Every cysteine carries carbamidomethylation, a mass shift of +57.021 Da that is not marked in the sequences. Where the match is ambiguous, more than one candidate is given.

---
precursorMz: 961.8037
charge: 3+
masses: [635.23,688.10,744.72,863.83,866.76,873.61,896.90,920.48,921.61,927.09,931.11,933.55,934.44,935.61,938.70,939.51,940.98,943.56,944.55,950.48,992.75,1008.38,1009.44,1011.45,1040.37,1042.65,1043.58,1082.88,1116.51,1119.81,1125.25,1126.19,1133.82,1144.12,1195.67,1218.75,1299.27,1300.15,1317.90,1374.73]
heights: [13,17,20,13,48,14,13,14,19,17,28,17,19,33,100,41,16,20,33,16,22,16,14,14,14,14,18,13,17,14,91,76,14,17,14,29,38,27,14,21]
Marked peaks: 938.70 = y17++, 1125.25 = y20++, 1374.73 = y13, 744.72 = y14++, 688.10 = y13++, 1008.38 = b8, 1119.81 = y10, 1133.82 = b19++, 1317.90 = y12, 635.23 = b5
Possible peptides:
* MSETWPYIMQEIGPTMQELGISTLK (prob. 0.90)
Monoisotopic mass: 2882.3904 Da | Matched intensity: 32% | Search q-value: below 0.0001 | Observed mass: 2882.389 Da | Residues the ladder does not order: M1-W5, P6-I8, M9-E11, P14-T15, M16-L19, G20-K25

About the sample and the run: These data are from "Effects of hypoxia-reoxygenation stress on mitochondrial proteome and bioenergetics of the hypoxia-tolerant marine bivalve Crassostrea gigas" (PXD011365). The analysed material came from Magallana gigas. Conditions of this sample: material: gill mitochondria; extract: phosphoprotein-enriched mitochondrial proteins. Proteins were proteolysed with trypsin. Low-resolution MS/MS; allow 0.5 m/z on fragment masses.